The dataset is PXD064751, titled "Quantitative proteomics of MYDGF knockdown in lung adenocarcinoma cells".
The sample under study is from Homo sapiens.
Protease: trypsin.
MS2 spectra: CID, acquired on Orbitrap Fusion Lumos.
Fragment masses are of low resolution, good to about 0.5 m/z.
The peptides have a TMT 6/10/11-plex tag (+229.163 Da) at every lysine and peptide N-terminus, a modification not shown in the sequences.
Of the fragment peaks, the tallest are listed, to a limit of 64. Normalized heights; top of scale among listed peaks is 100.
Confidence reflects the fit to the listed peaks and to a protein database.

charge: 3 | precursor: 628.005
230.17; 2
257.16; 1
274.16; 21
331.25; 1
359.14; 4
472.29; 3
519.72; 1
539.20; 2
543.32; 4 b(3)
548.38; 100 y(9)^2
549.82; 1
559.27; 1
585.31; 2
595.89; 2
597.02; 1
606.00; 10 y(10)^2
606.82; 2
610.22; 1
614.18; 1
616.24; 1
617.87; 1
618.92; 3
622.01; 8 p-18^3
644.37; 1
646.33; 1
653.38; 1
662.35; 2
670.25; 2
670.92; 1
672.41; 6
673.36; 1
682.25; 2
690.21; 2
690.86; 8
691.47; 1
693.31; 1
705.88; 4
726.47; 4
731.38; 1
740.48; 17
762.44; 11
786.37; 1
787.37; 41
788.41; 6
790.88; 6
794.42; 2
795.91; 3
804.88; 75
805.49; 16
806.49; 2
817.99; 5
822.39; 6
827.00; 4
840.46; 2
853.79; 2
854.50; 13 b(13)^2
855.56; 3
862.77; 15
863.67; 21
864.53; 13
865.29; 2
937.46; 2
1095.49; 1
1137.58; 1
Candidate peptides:
- SLIQDGYM[+15.9949]ALLEQR (0.75)
- anything else (0.25)
Precursor neutral mass: 1880.993 Da